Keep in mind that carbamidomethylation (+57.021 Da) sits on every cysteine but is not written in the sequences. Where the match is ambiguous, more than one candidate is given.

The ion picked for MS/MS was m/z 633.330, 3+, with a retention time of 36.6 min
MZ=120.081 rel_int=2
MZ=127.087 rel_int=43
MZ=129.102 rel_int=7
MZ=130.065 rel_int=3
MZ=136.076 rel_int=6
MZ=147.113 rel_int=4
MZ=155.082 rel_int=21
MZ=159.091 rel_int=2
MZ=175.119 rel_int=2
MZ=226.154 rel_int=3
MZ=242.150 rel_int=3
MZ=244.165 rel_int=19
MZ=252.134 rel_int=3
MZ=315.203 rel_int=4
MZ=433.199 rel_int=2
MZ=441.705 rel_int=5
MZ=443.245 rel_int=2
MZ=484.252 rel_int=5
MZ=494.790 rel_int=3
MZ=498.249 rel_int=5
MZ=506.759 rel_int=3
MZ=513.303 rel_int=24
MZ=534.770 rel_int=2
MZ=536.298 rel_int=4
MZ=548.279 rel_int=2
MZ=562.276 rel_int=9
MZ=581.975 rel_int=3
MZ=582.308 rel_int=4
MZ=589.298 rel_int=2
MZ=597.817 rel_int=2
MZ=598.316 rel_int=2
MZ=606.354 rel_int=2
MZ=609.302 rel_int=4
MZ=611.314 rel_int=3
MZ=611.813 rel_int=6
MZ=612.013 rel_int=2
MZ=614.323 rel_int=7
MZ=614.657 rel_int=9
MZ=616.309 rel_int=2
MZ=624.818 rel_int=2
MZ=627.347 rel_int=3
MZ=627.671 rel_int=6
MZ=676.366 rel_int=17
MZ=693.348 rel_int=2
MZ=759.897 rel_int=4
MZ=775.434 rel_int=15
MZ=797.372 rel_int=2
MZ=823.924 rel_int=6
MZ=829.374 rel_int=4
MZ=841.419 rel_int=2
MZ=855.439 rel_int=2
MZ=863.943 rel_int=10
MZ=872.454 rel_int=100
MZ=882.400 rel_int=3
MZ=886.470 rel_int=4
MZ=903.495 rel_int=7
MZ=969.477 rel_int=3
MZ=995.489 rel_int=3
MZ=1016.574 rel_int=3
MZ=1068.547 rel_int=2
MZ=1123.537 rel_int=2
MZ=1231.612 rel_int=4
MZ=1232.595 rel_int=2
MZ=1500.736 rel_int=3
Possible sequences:
#1 GPPQRWCLQVYPTAPK (0.99)
PTMs: only the fixed ones
Chemical formula: C87H132N24O22S
Monoisotopic mass: 1896.9669 Da
Matched intensity: 82%
Backbone bonds with an ion: 13 of 15
Measured neutral mass: 1896.968 Da
Peak assignments:
MZ=120.081 rel_int=2 annotation=n/a
MZ=127.087 rel_int=43 annotation=a2
MZ=129.102 rel_int=7 annotation=y1-18
MZ=130.065 rel_int=3 annotation=n/a
MZ=136.076 rel_int=6 annotation=imm. Y
MZ=147.113 rel_int=4 annotation=y1
MZ=155.082 rel_int=21 annotation=b2
MZ=159.091 rel_int=2 annotation=imm. W
MZ=175.119 rel_int=2 annotation=n/a
MZ=226.154 rel_int=3 annotation=y2-18
MZ=242.150 rel_int=3 annotation=int. LQ
MZ=244.165 rel_int=19 annotation=y2
MZ=252.134 rel_int=3 annotation=b3
MZ=315.203 rel_int=4 annotation=y3
MZ=433.199 rel_int=2 annotation=n/a
MZ=441.705 rel_int=5 annotation=b7^2+
MZ=443.245 rel_int=2 annotation=y8-18^2+
MZ=484.252 rel_int=5 annotation=n/a
MZ=494.790 rel_int=3 annotation=n/a
MZ=498.249 rel_int=5 annotation=b8^2+
MZ=506.759 rel_int=3 annotation=n/a
MZ=513.303 rel_int=24 annotation=y5
MZ=534.770 rel_int=2 annotation=n/a
MZ=536.298 rel_int=4 annotation=b5
MZ=548.279 rel_int=2 annotation=n/a
MZ=562.276 rel_int=9 annotation=b9^2+
MZ=581.975 rel_int=3 annotation=y14^3+
MZ=582.308 rel_int=4 annotation=y14^3+ isotope
MZ=589.298 rel_int=2 annotation=n/a
MZ=597.817 rel_int=2 annotation=n/a
MZ=598.316 rel_int=2 annotation=n/a
MZ=606.354 rel_int=2 annotation=n/a
MZ=609.302 rel_int=4 annotation=n/a
MZ=611.314 rel_int=3 annotation=n/a
MZ=611.813 rel_int=6 annotation=b10^2+
MZ=612.013 rel_int=2 annotation=n/a
MZ=614.323 rel_int=7 annotation=y15^3+
MZ=614.657 rel_int=9 annotation=y15^3+ isotope
MZ=616.309 rel_int=2 annotation=n/a
MZ=624.818 rel_int=2 annotation=n/a
MZ=627.347 rel_int=3 annotation=n/a
MZ=627.671 rel_int=6 annotation=n/a
MZ=676.366 rel_int=17 annotation=y6
MZ=693.348 rel_int=2 annotation=b11^2+
MZ=759.897 rel_int=4 annotation=y12^2+
MZ=775.434 rel_int=15 annotation=y7
MZ=797.372 rel_int=2 annotation=n/a
MZ=823.924 rel_int=6 annotation=y13^2+
MZ=829.374 rel_int=4 annotation=n/a
MZ=841.419 rel_int=2 annotation=n/a
MZ=855.439 rel_int=2 annotation=n/a
MZ=863.943 rel_int=10 annotation=y14-17^2+
MZ=872.454 rel_int=100 annotation=y14^2+
MZ=882.400 rel_int=3 annotation=b7
MZ=886.470 rel_int=4 annotation=y8-17
MZ=903.495 rel_int=7 annotation=y8
MZ=969.477 rel_int=3 annotation=n/a
MZ=995.489 rel_int=3 annotation=b8
MZ=1016.574 rel_int=3 annotation=y9
MZ=1068.547 rel_int=2 annotation=n/a
MZ=1123.537 rel_int=2 annotation=b9
MZ=1231.612 rel_int=4 annotation=n/a
MZ=1232.595 rel_int=2 annotation=n/a
MZ=1500.736 rel_int=3 annotation=n/a

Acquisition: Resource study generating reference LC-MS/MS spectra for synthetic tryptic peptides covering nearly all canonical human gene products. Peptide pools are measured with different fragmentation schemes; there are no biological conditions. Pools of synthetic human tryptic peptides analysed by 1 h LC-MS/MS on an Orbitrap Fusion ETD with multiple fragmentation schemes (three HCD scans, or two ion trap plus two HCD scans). Conditions of this sample: run type: standard. The fragments were produced by HCD. These are synthetic peptides, not a digest.